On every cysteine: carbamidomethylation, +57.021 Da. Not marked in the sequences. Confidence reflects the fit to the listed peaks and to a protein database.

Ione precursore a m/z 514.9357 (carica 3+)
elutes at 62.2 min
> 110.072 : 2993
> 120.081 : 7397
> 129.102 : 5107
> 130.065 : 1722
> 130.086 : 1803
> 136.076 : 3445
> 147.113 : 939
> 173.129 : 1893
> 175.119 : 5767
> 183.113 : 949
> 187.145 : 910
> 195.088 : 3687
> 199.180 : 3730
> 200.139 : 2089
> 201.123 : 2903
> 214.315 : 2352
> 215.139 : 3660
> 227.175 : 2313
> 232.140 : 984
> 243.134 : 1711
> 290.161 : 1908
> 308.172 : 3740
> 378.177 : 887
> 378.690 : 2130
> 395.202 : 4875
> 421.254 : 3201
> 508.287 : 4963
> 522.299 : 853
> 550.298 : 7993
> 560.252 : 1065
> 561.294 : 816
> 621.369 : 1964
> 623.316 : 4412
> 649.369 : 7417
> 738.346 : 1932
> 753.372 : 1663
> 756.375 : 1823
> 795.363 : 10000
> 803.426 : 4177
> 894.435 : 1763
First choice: HGIIEVVGDDIYGR (high, 99%)
Modified residues: none; Elemental formula: C68H107N19O22; Monoisotopic mass: 1541.7838 Da; Mass error: +0.9 ppm; Share of listed intensity explained: 67%; Source protein: Rho GTPase-activating protein 1 (DPMN_040948, A0A9D4CYK0); Location: 122-135; Protein's organism: Dreissena polymorpha; Observed mass: 1541.785 Da
Annotated peaks: 110.072 -> Imm-H; 136.076 -> Imm-Y; 175.119 -> y1; 195.088 -> b2; 199.180 -> int. II-28; 215.139 -> int. IE-28; 227.175 -> int. II; 232.140 -> y2; 243.134 -> int. IE; 290.161 -> b3-18; 308.172 -> b3; 378.177 -> y3-17; 395.202 -> y3; 421.254 -> b4; 508.287 -> y4; 550.298 -> b5; 621.369 -> a6; 623.316 -> y5; 649.369 -> b6; 738.346 -> y6; 795.363 -> y7; 894.435 -> y8

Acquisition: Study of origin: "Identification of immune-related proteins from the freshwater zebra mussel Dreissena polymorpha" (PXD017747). Sample from Dreissena polymorpha. For digestion, trypsin was used. Mass spectrometer: Q Exactive HF.